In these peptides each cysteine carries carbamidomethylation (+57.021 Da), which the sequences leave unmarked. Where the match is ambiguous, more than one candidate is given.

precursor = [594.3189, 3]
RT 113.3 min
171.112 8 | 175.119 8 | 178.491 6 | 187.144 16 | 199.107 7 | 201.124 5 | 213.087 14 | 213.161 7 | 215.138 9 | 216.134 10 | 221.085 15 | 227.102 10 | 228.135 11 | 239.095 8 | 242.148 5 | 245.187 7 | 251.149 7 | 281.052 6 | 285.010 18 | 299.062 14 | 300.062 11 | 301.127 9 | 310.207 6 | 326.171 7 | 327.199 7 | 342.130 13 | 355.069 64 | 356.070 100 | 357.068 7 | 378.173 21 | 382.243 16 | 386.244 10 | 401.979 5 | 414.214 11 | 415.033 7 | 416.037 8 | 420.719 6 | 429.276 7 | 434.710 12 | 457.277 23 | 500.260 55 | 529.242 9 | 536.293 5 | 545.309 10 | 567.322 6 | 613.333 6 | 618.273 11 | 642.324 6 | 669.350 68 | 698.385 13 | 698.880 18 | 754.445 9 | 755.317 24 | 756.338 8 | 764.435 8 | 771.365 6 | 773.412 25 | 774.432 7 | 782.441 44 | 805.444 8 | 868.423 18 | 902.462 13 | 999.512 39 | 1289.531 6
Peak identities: y2 +LI 245.187, y3 +H 382.243, y4 +Y 545.309, y6 +DL 773.412, y7 +E 902.462, y8 +P 999.512, y8 2+ 500.260, b2 +SK 216.134, b4 +GL 386.244, b5 +A 457.277, b7 +PD 669.350, b8 +L 782.441, b2-NH3 199.107, b8-H2O 764.435, a8 754.445, int GLA 242.148, int PDL 326.171, int PED 342.130, int LYH 414.214, int DLYH 529.242, int PEDLY 618.273
Leading candidate: SKGLAPDLPEDLYHLI (leaning) or SKGLAPDIPEDLYHLI (doubtful)
I/L variants: identical fragment masses.
Precursor neutral mass: 1779.935 Da

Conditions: The sample was sourced from Cricetulus griseus. Experimental condition: strain: CHO-K1 (monoclonal antibody producing); material: cells; medium: SFM-II; treatment: 37 °C (no shift). Enzyme used for proteolysis: trypsin. Fragment spectra were generated by HCD and measured on Orbitrap Eclipse.